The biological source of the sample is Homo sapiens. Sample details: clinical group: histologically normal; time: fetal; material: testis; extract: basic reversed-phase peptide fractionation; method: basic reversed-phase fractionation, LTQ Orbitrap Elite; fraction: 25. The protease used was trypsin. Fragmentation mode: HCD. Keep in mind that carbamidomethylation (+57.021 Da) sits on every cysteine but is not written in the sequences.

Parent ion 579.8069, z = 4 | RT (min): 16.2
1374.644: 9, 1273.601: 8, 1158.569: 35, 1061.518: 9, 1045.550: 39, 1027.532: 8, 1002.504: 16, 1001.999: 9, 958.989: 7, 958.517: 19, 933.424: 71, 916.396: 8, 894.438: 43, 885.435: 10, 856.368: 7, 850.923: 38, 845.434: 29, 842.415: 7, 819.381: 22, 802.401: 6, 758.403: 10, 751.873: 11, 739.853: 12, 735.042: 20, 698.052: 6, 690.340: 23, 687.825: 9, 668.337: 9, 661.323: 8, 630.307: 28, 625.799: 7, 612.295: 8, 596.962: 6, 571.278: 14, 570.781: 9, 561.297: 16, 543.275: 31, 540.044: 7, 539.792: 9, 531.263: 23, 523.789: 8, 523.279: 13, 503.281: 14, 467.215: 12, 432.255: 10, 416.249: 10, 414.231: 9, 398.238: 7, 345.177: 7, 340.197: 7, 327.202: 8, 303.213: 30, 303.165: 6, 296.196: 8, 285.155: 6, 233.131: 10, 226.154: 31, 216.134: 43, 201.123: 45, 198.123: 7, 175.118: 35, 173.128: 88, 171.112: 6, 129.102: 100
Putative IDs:
  ISLSKSPTKTDPKNEEEEKR: 0.99
Modified residues: none; Formula: C97H166N28O37; Calculated mass: 2315.1969 Da; Mass error: +0.7 ppm; Intensity explained: 69%; Backbone bonds with an ion: 18 of 19; Source protein: DBIRD complex subunit ZNF326 (ZNF326, Q5BKZ1); Location: 265-284; Species: Homo sapiens; Order not fixed by the main ion series: S4-K5
Peaks accounted for: 173.128 = a2, 175.118 = y1, 198.123 = int SK-18, 201.123 = b2, 216.134 = int SK, 226.154 = int PK, 285.155 = int SKS-18, 296.196 = b3-18, 303.165 = int SKS, 303.213 = y2, 327.202 = int PTK, 340.197 = int PKN, 345.177 = int KTD, 414.231 = int KSPT, 416.249 = int SLSK, 432.255 = y3, 467.215 = y7(2+), 531.263 = y8(2+), 543.275 = int PTKTD, 561.297 = y4, 570.781 = y9-18(2+), 571.278 = y9-17(2+), 668.337 = y17(3+), 687.825 = y11(2+), 690.340 = y5, 735.042 = y19(3+), 751.873 = y12(2+), 802.401 = y13(2+), 819.381 = y6, 842.415 = y14-17(2+), 850.923 = y14(2+), 885.435 = y15-18(2+), 894.438 = y15(2+), 916.396 = y7-17, 933.424 = y7, 1001.999 = y17(2+), 1002.504 = y17(2+) 13C, 1061.518 = y8, 1158.569 = y9, 1273.601 = y10, 1374.644 = y11